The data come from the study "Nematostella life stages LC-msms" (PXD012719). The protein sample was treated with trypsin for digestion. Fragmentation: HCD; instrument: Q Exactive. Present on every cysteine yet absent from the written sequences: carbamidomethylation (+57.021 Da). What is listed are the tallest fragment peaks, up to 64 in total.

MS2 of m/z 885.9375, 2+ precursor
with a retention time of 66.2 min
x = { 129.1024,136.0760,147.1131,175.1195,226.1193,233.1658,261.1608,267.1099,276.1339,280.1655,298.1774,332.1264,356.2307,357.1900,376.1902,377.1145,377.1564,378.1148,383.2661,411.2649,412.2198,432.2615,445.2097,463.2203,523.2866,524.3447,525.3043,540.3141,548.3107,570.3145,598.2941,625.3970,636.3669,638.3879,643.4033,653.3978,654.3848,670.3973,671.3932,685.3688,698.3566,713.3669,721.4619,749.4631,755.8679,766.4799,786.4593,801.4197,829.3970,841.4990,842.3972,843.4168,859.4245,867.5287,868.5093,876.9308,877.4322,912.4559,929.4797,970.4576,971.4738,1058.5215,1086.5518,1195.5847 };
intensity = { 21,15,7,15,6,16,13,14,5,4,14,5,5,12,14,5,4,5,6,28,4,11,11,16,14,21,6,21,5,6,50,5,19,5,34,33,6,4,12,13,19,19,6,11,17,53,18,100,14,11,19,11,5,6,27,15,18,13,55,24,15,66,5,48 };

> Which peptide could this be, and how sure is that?
IFDSLHEQPNSASGLR [0.90]

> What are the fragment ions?
y1 = 175.1195, int QP = 226.1193, a2 = 233.1658, b2 = 261.1608, int HE = 267.1099, b3 = 376.1902, y4 = 432.2615, b4-H2O = 445.2097, b4 = 463.2203, y11²⁺ = 598.2941, a6 = 685.3688, y13²⁺ = 698.3566, b6 = 713.3669, y14²⁺ = 755.8679, y8 = 801.4197, y15²⁺ = 829.3970, b7 = 842.3972, precursor-H2O²⁺ = 876.9308, precursor-NH3²⁺ = 877.4322, y9-NH3 = 912.4559, y9 = 929.4797, b8 = 970.4576, y10 = 1058.5215, y11 = 1195.5847